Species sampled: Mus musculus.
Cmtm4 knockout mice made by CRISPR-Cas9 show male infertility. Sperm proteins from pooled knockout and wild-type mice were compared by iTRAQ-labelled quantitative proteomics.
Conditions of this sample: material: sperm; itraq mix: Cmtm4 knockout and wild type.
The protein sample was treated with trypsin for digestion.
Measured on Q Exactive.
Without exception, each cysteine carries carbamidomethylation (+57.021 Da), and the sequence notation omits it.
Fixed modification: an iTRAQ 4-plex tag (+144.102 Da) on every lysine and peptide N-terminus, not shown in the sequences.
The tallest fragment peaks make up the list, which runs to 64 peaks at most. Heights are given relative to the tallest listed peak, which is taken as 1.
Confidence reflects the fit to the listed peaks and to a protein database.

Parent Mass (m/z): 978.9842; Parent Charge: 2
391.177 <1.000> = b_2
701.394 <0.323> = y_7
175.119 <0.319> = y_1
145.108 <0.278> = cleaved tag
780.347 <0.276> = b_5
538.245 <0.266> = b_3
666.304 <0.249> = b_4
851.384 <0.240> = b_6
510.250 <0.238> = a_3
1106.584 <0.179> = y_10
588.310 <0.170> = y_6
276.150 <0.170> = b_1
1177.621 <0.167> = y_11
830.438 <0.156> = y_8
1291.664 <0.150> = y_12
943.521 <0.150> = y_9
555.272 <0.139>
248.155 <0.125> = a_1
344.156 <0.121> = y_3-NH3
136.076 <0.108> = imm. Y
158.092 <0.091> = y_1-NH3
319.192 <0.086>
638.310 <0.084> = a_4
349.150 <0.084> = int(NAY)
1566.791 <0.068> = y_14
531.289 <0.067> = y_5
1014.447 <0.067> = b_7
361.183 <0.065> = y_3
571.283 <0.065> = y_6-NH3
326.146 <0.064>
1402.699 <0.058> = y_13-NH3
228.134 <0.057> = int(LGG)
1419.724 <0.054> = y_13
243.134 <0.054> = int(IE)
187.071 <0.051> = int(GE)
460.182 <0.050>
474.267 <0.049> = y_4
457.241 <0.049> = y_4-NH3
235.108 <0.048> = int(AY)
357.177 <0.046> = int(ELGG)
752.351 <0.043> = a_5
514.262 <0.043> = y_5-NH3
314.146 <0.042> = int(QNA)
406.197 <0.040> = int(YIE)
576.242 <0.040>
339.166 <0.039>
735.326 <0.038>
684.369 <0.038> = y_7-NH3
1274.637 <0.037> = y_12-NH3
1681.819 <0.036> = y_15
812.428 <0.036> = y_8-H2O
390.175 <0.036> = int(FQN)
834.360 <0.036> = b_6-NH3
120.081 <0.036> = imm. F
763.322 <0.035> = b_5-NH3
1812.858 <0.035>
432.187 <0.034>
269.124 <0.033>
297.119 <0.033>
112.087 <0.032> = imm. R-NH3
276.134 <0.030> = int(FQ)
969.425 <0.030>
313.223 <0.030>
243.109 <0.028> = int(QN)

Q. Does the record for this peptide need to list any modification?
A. No, none.

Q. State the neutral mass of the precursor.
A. Evaluating 2 × (m/z − 1.00728) gives 1955.954 Da.

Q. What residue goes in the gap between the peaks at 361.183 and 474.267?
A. Between the peaks lies a gap of 113.084, matching leucine or isoleucine (L/I), for which the residue mass is 113.084.

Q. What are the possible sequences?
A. MDFQNAYIELGGLGER
Estimated probability: 99%
Close rivals: none in contention

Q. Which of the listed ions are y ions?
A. y1, y3, y4, y5, y6, y7, y8, y9, y10, y11, y12, y13, y14 and y15.